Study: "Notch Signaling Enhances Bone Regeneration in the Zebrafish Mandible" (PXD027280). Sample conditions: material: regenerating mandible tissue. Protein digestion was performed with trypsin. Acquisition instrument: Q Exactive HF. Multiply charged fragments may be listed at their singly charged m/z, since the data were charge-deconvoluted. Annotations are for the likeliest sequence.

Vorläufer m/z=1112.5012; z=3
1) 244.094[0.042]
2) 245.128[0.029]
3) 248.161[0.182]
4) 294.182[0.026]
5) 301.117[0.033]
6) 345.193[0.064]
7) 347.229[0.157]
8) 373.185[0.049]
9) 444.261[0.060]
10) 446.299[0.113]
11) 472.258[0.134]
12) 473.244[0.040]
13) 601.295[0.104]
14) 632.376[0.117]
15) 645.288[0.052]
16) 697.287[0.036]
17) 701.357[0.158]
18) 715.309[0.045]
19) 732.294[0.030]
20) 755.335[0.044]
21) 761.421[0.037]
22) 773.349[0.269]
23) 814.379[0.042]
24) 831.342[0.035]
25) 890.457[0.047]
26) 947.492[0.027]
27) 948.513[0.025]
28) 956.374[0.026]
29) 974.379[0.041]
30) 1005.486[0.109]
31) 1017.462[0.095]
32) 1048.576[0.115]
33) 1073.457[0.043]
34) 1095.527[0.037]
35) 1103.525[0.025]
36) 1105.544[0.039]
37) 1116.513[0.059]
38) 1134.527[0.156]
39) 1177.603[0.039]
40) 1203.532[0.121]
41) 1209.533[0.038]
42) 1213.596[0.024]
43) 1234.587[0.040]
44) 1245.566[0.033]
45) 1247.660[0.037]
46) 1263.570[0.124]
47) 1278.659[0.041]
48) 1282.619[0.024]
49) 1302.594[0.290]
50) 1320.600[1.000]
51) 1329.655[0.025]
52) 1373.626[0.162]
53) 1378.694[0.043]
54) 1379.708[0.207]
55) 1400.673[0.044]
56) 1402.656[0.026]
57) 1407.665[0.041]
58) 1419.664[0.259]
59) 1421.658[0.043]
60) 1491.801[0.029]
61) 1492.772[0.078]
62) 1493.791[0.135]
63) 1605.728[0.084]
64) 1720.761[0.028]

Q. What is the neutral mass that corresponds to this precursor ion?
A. 3334.482 Da, which is the difference m/z − 1.00728 multiplied by 3.

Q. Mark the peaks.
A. 248.16 y2, 347.23 y3, 446.30 y4, 632.38 y5, 761.42 y6, 890.46 y7, 1005.49 y8, 1134.53 y9, 1263.57 y10, 1320.60 y11, 1419.66 y12, 1605.73 y14, 373.19 b4, 472.26 b5, 601.30 b6, 773.35 b8, 1017.46 b10, 1203.53 b12, 1302.59 b13, 1373.63 b14, 1116.51 y9-18, 1245.57 y10-18, 1402.66 y12-17, 755.34 b8-18, 345.19 a4, 444.26 a5, 244.09 int NE, 245.13 int PF, 301.12 int ENG, 645.29 int PFVEGD

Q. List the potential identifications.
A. AGPFVEGDPFGEVANENGEVGEEDEEWVVTK
Reliability: 99%